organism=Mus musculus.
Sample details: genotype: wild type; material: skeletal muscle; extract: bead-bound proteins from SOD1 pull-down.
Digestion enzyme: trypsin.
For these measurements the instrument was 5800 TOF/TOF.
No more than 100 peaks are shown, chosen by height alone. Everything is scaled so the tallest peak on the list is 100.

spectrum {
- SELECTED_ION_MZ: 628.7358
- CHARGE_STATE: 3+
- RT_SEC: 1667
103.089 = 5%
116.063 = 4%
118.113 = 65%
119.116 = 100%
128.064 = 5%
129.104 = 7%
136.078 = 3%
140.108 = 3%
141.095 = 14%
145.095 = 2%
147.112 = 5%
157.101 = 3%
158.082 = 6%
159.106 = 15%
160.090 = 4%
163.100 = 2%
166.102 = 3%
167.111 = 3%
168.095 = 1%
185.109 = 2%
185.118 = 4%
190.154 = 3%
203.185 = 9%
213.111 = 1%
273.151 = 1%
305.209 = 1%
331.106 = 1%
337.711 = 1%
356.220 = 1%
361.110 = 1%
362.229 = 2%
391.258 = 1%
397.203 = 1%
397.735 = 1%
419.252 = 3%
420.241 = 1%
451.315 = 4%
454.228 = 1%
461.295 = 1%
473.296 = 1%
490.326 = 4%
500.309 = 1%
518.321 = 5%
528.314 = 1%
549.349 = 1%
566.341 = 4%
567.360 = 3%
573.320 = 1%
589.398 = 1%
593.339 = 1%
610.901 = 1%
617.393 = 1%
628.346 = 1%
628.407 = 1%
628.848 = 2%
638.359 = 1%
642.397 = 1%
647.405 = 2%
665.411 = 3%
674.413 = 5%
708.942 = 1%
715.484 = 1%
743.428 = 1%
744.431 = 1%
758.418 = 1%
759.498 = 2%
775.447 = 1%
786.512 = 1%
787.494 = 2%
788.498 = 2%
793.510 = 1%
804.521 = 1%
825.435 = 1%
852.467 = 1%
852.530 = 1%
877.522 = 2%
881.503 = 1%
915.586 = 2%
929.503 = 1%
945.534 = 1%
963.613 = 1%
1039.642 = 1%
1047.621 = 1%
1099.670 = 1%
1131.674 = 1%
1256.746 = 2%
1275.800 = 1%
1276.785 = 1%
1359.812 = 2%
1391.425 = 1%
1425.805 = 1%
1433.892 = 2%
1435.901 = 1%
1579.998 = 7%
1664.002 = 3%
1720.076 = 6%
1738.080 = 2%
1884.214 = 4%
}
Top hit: (+304.21)-GGVVGIK(+304.21)VDK(+304.21) [0.99]
Modifications: an iTRAQ 8-plex tag on the N-terminus, an iTRAQ 8-plex tag on K7 and an iTRAQ 8-plex tag on K10
Measured neutral mass: 1883.186 Da
Stretches of unproven order: none
Peak annotations: y1 = 451.315 | y2 = 566.341 | y3 = 665.411 | y4++ = 549.349 | b1 = 362.229 | b2 = 419.252 | b3 = 518.321 | b4 = 617.393 | b5 = 674.413 | b6 = 787.494 | b9 = 1433.892 | y3-H2O = 647.405 | b3-H2O = 500.309 | b9-NH3++ = 708.942 | a2 = 391.258 | a3 = 490.326 | a4 = 589.398 | a6 = 759.498 | tag ion = 305.209 | tag reporter = 118.113 | tag reporter = 119.116